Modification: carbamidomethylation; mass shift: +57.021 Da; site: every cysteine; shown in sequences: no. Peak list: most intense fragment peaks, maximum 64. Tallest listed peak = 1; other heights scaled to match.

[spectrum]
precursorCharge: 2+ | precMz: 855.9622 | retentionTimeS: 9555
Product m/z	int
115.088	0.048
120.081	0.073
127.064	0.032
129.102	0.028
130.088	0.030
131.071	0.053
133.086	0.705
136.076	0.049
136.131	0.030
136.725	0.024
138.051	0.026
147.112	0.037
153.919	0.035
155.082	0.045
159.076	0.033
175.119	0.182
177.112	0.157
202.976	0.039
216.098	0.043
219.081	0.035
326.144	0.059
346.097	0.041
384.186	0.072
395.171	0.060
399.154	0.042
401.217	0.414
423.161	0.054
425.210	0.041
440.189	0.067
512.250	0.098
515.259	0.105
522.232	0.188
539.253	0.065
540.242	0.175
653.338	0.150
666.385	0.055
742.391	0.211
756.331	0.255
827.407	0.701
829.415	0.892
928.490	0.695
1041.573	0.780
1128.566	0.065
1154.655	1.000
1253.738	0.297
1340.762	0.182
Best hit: AGAGNSVLLVSNLNPER
Confidence: confident
Mods: none
Monoisotopic mass: 1709.9060 Da
Error: +2.2 ppm
Explained intensity: 62%
Protein match: Polypyrimidine tract-binding protein 1 (PTBP1, P26599)
Position in protein: 358-374
Observed mass: 1709.910 Da
Order taken from the database: A1-N5, N12-L13, P15-E16
Peaks accounted for: 175.12: y_1, 384.19: y_3-NH3, 401.22: y_3, 440.19: b_6-H2O, 515.26: y_4, 539.25: b_7-H2O, 540.24: b_7-NH3, 653.34: b_8-NH3, 742.39: y_6, 829.42: y_7, 928.49: y_8, 1041.57: y_9, 1154.66: y_10, 1253.74: y_11, 1340.76: y_12

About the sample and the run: The biological source of the sample is Homo sapiens. Sample details: strain: HEK293T; material: cells; method: Q Exactive, data-dependent MS/MS. Dissociation method: HCD.